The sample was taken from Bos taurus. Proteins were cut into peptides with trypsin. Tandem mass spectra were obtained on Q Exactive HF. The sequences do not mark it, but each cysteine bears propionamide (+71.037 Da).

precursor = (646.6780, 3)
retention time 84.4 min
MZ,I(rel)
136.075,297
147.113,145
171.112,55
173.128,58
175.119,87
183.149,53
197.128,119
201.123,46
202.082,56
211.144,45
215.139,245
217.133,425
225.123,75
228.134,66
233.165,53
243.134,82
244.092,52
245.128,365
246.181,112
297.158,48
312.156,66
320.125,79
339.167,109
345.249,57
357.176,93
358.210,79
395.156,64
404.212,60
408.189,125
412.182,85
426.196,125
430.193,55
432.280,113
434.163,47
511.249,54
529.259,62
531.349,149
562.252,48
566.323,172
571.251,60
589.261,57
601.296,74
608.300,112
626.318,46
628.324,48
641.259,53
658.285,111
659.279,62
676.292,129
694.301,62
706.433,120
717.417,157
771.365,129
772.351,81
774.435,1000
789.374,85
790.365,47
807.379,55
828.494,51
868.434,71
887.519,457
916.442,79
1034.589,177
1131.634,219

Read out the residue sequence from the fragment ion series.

The precursor ion at m/z 646.6780 carries charge 3+, so its neutral mass is 1937.012 Da.

y-ion series, C-terminus onward, starting at 19.018 (water plus a proton):
y1 147.113: +128.095 = K
y2 246.181: +99.068 = V
y3 345.249: +99.068 = V
y4 432.280: +87.031 = S
y5 531.349: +99.069 = V
y(n) 717.417: +186.068 = possibly W, or A + D, or E + G
y(n) 774.435: +57.018 = G
y(n) 887.519: +113.084 = L/I
y(n) 1034.589: +147.070 = F
y(n) 1131.634: +97.045 = P
Between the last y ion and the whole peptide (MH+): 806.39 = an open gap

b ions: N-terminus first, starting mass one proton (1.007):
b2 243.134: +242.127 = possibly E + L/I, or K + N
b3 357.176: +114.042 = N
b(n) 694.301: +337.125 = possibly C(+71.04) + Y
b(n) 807.379: +113.078 = L/I

Together the steps give (242.127 Da)N(337.125 Da)LPFLG(186.068 Da)VSVVK, with each open stretch written as its mass. Each L may be isoleucine.

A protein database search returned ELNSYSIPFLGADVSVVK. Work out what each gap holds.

242.127 Da is EL, whose residues add up to 242.127.
337.125 Da is SYS, whose residues add up to 337.127.
186.068 Da is AD, whose residues add up to 186.064.
Whole peptide: calculated 1937.015 Da, measured 1937.012.

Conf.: secure
Fragment assignments:
- 147.11: y1
- 246.18: y2
- 345.25: y3
- 173.13: y3^2
- 432.28: y4
- 531.35: y5
- 717.42: y7
- 774.44: y8
- 887.52: y9
- 1034.59: y10
- 1131.63: y11
- 566.32: y11^2
- 243.13: b2
- 357.18: b3
- 694.30: b6
- 807.38: b7
- 225.12: b2-18
- 339.17: b3-18
- 426.20: b4-18
- 589.26: b5-18
- 676.29: b6-18
- 789.37: b7-18
- 790.37: b7-17
- 215.14: a2
- 171.11: int. LG
- 183.15: int. IP-28
- 201.12: int. SI
- 202.08: int. NS
- 211.14: int. IP
- 217.13: int. PF-28
- 228.13: int. LN
- 244.09: int. GAD
- 245.13: int. PF
- 358.21: int. IPF
- 601.30: int. PFLGAD
- 136.08: imm Y